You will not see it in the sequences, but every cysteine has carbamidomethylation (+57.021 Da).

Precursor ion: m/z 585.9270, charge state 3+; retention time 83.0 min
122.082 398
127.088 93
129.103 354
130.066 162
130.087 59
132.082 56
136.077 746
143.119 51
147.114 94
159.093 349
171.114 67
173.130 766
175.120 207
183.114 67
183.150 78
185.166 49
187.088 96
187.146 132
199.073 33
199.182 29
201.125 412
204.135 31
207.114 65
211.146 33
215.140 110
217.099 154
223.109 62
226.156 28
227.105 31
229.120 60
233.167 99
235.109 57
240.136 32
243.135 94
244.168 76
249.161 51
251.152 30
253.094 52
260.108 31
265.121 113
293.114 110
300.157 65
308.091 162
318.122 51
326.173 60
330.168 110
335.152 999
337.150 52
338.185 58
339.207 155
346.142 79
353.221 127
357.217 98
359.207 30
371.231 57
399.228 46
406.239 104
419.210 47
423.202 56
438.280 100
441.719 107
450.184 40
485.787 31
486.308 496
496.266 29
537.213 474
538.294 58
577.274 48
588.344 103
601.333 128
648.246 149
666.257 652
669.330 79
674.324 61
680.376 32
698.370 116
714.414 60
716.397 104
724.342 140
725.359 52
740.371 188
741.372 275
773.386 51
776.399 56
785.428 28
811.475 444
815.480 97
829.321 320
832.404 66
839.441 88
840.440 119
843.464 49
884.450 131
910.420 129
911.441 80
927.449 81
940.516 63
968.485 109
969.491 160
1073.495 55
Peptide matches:
  K[Carbamyl]GLHDFWYESDCR 0.45
  [Carbamyl]-KGLHDFWYESDCR 0.05
Fragment annotation (top candidate):
mz,ion
175.120,y1
335.152,y2
450.184,y3
537.213,y4
666.257,y5
829.321,y6
741.372,b6
927.449,b7
318.122,y2-NH3
648.246,y5-H2O
577.274,b5-NH3
724.342,b6-NH3
910.420,b7-NH3
1073.495,b8-NH3
423.202,internal GLHD
136.077,immonium Y
159.093,immonium W

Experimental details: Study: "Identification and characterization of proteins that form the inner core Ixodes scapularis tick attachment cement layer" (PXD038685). The study's record names Ixodes scapularis and Oryctolagus cuniculus. The sample: extract: urea protein extract, trypsin digest. The sample was digested using trypsin. Source instrument: Q Exactive HF.